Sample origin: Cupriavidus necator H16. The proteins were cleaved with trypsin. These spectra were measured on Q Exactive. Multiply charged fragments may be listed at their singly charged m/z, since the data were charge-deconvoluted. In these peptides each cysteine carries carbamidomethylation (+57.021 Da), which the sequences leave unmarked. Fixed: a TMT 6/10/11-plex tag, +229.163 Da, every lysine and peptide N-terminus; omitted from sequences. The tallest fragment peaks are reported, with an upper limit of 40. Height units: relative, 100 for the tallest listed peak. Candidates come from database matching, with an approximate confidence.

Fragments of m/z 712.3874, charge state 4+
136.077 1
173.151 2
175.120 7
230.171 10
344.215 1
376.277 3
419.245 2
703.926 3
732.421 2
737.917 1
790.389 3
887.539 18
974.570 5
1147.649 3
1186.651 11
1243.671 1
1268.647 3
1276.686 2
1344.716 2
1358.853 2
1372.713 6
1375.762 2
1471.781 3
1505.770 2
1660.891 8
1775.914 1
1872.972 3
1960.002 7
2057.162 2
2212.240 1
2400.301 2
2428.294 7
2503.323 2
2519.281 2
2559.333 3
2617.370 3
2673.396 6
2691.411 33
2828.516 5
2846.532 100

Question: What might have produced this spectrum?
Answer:
#1 NAKDSPDGEVVEKGGAGEMLR 99%

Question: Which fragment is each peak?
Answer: 175.120 -> y1, 419.245 -> y3, 790.389 -> y8, 1147.649 -> y9, 1276.686 -> y10, 1375.762 -> y11, 737.917 -> y12(2+), 1660.891 -> y14, 1775.914 -> y15, 1872.972 -> y16, 1960.002 -> y17, 2503.323 -> y20, 344.215 -> b1, 887.539 -> b4, 974.570 -> b5, 1186.651 -> b7, 1243.671 -> b8, 1372.713 -> b9, 1471.781 -> b10, 2057.162 -> b13, 2428.294 -> b18, 2559.333 -> b19, 1344.716 -> a9, 2400.301 -> a18, 2846.532 -> p, 230.171 -> whole tag

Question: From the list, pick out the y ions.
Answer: y1, y3, y8, y9, y10, y11, y12, y14, y15, y16, y17 and y20.

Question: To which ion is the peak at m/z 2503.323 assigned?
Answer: The peak at m/z 2503.323 comes from y20, that is, the last 20 residues (AKDSPDGEVVEKGGAGEMLR), charge 1+.

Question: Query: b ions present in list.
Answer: b1, b4, b5, b7, b8, b9, b10, b13, b18 and b19.

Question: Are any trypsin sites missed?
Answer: 2, located after K3 and K13.